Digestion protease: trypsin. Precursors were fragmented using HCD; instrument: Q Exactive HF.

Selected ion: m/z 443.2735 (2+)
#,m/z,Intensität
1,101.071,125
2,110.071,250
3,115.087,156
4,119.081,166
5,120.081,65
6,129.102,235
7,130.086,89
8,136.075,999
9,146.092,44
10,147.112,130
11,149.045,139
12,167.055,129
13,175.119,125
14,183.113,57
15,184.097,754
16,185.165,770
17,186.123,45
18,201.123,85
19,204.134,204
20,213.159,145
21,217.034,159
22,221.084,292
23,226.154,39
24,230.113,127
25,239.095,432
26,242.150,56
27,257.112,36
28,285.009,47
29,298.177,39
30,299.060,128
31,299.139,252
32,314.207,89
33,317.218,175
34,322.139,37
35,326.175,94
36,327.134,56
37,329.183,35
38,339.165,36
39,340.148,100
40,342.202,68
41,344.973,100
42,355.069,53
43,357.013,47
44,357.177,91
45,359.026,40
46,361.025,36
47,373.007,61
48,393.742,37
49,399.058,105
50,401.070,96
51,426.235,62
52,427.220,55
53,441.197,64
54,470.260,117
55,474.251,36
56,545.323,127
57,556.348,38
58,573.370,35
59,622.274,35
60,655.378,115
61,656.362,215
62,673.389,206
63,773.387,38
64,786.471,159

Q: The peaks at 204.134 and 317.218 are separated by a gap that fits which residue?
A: The peaks are 113.084 apart, matching leucine or isoleucine (L/I) with residue mass 113.084.

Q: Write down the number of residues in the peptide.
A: 7 residues in total.

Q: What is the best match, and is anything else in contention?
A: VLQK[Succinyl]LGK, almost certain, 99%

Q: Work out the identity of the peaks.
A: 101.071 Q immonium | 129.102 y1-H2O | 130.086 y1-NH3 | 147.112 y1 | 185.165 a2 | 186.123 y2-H2O | 204.134 y2 | 213.159 b2 | 317.218 y3 | 393.742 y6++ | 470.260 int(LQK[Succinyl]) | 545.323 y4 | 656.362 y5-NH3 | 673.389 y5 | 786.471 y6

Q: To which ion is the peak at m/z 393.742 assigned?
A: Identity of m/z 393.742: y6++ - the last 6 residues (LQKLGK), charge 2+.